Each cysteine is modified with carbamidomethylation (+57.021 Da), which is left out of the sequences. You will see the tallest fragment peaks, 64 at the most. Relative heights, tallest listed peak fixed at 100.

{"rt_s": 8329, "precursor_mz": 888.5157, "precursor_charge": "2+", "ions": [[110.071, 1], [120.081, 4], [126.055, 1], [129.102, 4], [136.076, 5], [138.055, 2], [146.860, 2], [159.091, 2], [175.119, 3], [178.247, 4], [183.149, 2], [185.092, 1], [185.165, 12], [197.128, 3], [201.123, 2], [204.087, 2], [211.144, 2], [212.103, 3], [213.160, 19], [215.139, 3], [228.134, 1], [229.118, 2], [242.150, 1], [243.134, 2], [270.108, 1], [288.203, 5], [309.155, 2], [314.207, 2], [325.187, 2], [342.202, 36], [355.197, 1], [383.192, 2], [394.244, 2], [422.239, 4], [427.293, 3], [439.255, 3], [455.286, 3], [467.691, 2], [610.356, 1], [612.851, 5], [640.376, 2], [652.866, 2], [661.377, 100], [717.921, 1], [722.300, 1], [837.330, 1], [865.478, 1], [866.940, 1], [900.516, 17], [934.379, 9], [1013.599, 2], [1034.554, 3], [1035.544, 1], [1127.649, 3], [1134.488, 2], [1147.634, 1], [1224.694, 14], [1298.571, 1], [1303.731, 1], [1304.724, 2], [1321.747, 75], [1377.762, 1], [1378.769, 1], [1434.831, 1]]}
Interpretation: LVEIPPNLPSSLVELR - 99%
Mods: none
Calculated mass: 1775.0193 Da
Precursor mass error: -1.4 ppm
Backbone bonds with an ion: 10 of 15
From protein: Biglycan (BGN, P21810)
Protein positions: 150-165
Taxon: Homo sapiens
Observed mass: 1775.017 Da
Termini: one end was not made by the enzyme
Stretches of unproven order: L1-V2, P9-S11, L12-E14
Annotated peaks: 661.377: y12 2+, 1321.747: y12, 342.202: b3, 213.160: b2, 900.516: y8, 1224.694: y11, 185.165: a2, 288.203: y2, 612.851: y11 2+, 422.239: internal IPPN, 215.139: internal EI-CO, 455.286: b4, 175.119: y1, 427.293: a4, 212.103: internal PN, 439.255: internal VEIP, 1127.649: y10, 1013.599: y9, 325.187: internal PNL, 243.134: internal EI, 1304.724: y12-NH3, 211.144: internal IP, 229.118: internal VE, 201.123: internal SL, 309.155: internal PPN, 183.149: internal IP-CO, 314.207: a3, 652.866: y12-NH3 2+, 185.092: internal PS, 1303.731: y12-H2O, 1434.831: y13, 717.921: y13 2+, 228.134: internal NL, 1147.634: b11

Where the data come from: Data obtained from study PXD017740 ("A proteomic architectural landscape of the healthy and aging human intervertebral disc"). The material is from Homo sapiens. Sample conditions: material: intervertebral disc; extract: 4M guanidine hydrochloride extract, tryptic peptides; fraction: high pH reversed-phase fraction 2. Protein cleavage by trypsin. The mass spectrometer used was Orbitrap Fusion Lumos, with HCD as the fragmentation method.